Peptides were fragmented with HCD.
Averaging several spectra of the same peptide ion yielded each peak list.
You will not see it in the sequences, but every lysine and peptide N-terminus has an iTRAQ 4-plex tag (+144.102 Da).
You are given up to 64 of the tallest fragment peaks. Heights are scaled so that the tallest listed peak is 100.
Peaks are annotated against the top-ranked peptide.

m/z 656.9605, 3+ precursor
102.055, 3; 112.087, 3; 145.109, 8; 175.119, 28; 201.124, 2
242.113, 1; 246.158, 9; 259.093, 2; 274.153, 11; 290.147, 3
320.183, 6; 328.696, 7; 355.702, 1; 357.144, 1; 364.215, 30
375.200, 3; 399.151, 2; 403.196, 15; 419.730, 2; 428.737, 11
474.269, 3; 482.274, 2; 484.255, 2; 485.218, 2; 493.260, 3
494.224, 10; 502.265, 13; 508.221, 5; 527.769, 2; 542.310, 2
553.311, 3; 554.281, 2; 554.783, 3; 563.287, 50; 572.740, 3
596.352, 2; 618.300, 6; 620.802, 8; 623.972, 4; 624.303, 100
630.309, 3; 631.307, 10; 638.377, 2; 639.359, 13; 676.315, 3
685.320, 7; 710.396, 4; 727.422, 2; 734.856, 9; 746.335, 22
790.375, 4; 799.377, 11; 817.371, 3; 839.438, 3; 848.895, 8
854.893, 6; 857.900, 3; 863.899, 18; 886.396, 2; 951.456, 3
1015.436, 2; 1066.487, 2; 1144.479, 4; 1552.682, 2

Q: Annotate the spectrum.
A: imm. E (102.055); imm. R-NH3 (112.087); tag ion (145.109); y1 (175.119); a1 (246.158); int(EE) (259.093); b1 (274.153); y2 (290.147); y5-NH3++ (320.183); y5++ (328.696); y6-NH3++ (355.702); y6++ (364.215); a2 (375.200); b2 (403.196); y7-H2O++ (419.730); y7++ (428.737); a3 (474.269); int(PLRD) (482.274); b3-H2O (484.255); y8++ (493.260); b3 (502.265); y9-H3PO4++ (527.769); y4-NH3 (542.310); y10-H3PO4++ (563.287); y11-H3PO4++ (620.802); precursor-H3PO4+++ (624.303); b4 (631.307); y5-H2O (638.377); y5-NH3 (639.359); y12-H3PO4++ (685.320); y6-NH3 (710.396); y6 (727.422); y13-H3PO4++ (734.856); b5 (746.335); b6 (817.371); y7-NH3 (839.438); b14-H3PO4++ (848.895); b7-H3PO4 (886.396); b8-H3PO4 (1015.436); b9-H3PO4 (1144.479)

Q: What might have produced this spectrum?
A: EEVEDAS(ph)EEAPLRDR
Probability: 99%

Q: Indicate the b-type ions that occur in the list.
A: b1, b2, b3, b4, b5 and b6.

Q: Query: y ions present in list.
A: y1, y2, y5, y6, y7 and y8.

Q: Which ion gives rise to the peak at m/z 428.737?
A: The signal at m/z 428.737 corresponds to y7++, namely the last 7 residues (EAPLRDR), charge 2+.